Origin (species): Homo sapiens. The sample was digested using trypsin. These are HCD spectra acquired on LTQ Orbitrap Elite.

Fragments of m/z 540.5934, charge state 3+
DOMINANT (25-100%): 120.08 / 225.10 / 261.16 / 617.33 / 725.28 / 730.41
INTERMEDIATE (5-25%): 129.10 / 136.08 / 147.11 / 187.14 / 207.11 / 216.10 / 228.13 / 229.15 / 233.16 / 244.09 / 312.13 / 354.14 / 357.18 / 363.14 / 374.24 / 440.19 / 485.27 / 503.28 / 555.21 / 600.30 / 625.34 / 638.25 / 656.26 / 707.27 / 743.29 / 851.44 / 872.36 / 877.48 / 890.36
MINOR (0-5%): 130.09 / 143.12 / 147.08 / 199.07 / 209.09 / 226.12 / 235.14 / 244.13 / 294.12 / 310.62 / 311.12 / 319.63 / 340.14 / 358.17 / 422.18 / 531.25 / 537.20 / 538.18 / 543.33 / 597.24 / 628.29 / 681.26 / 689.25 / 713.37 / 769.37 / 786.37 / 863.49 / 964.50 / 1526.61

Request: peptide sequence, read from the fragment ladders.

A neutral mass of 1618.758 Da follows from the precursor at m/z 540.5934 with charge 3+.

For the y series, read from the C-terminus and start from water plus a proton (19.018):
y1 147.11: +128.09 = K
y2 261.16: +114.05 = N
y3 374.24: +113.08 = L/I
y4 503.28: +129.04 = E
y5 617.33: +114.05 = N
y6 730.41: +113.08 = L/I
y7 877.48: +147.07 = F
Difference between MH+ and the last y ion: 742.29 = residues not identified by this step

Start at 1.007 (a proton) and follow the b series from the N-terminus:
b2 225.10: +224.09 = maybe H + S; order not shown
b3 312.13: +87.03 = S
b4 440.19: +128.06 = Q
b5 555.21: +115.02 = D
b6 656.26: +101.05 = T
b7 743.29: +87.03 = S
b8 890.36: +147.07 = F

Combined: [gap 224.09]SQDTSFLNELNK. These steps give only the mass of each gap. I and L are not distinguished.

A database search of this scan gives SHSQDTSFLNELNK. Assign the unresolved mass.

224.09: SH, 224.091 by calculation
Peptide mass: 1618.759 Da (calculated).

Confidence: 99%
Matched peaks: 120.08 imm. F | 129.10 y1-H2O+ | 130.09 y1-NH3+ | 147.11 y1+ | 216.10 internal SQ | 225.10 b2+ | 228.13 internal LN | 244.09 internal QD | 244.13 y2-NH3+ | 261.16 y2+ | 294.12 b3-H2O+ | 312.13 b3+ | 319.63 b6-H2O++ | 357.18 internal LNE | 363.14 b7-H2O++ | 374.24 y3+ | 422.18 b4-H2O+ | 440.19 b4+ | 485.27 y4-H2O+ | 503.28 y4+ | 538.18 b5-NH3+ | 555.21 b5+ | 600.30 y5-NH3+ | 617.33 y5+ | 638.25 b6-H2O+ | 656.26 b6+ | 725.28 b7-H2O+ | 730.41 y6+ | 743.29 b7+ | 872.36 b8-H2O+ | 877.48 y7+ | 890.36 b8+